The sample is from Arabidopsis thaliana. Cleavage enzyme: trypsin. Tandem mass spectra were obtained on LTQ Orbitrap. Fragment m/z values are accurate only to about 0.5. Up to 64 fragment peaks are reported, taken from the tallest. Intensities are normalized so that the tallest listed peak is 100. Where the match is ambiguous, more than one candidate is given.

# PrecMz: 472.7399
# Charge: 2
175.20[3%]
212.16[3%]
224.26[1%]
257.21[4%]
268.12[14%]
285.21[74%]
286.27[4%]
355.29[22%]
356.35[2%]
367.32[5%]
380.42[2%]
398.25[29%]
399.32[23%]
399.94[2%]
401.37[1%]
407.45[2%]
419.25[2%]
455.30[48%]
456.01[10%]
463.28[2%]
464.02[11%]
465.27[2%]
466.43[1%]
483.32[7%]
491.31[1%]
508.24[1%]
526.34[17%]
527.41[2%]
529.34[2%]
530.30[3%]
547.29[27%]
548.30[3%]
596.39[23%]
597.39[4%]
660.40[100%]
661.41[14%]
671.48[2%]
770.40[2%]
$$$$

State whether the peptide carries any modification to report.
Reportable modification: yes; oxidation on M6.

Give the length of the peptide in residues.
7 residues long.

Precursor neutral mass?
Computed: 943.465 Da. Method: (m/z − 1.00728) × 2.

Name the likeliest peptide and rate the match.
FHLQPM[+15.9949]R - 85%; FHLQP[+15.9949]MR - 15%

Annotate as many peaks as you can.
175.20: y1
419.25: y3
547.29: y4
660.40: y5
285.21: b2
398.25: b3
526.34: b4
770.40: b6
529.34: y4-H2O
530.30: y4-NH3
268.12: b2-NH3
257.21: a2
464.02: precursor-H2O 2+
527.41: b4 iso1
548.30: y4 iso1
661.41: y5 iso1

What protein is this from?
Phototropin-1 (PHOT1, O48963), residues 556 to 562; number of other genes with the same peptide: 5.